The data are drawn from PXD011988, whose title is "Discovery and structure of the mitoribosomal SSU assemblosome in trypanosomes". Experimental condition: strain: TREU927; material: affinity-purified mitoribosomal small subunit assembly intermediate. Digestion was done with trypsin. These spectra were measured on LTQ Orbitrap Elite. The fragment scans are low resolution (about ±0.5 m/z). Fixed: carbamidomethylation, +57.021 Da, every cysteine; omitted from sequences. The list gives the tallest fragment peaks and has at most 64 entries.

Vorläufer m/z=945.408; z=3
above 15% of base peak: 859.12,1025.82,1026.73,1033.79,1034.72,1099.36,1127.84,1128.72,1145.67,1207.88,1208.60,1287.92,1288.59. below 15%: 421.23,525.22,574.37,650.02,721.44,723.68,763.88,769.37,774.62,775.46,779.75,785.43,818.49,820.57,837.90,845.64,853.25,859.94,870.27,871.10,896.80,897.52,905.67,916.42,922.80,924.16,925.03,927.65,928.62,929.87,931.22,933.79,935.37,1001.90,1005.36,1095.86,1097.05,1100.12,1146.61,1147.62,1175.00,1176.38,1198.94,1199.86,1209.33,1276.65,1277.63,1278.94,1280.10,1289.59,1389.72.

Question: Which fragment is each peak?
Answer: y5 (574.37), y7 (818.49), y10 (1145.67), y11 (1276.65), y12 (1389.72), y13^2+ (763.88), y14^2+ (820.57), y15^2+ (870.27), y16^2+ (927.65), y18^2+ (1025.82), y19^2+ (1099.36), y20^2+ (1127.84), y21^2+ (1207.88), y22^2+ (1287.92), y22^3+ (859.12), y23^3+ (896.80), b3 (421.23), b6 (785.43), b12^2+ (723.68), b14^2+ (845.64), b22^2+ (1280.10), y8-17 (916.42), y10 13C (1146.61), y11 13C (1277.63)

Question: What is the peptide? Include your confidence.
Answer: FLCCGM(+15.99)PVDVLHIMPDDDESPNEK
Est. probability: 0.98
Runners-up: none in contention

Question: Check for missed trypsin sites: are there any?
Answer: Zero missed sites.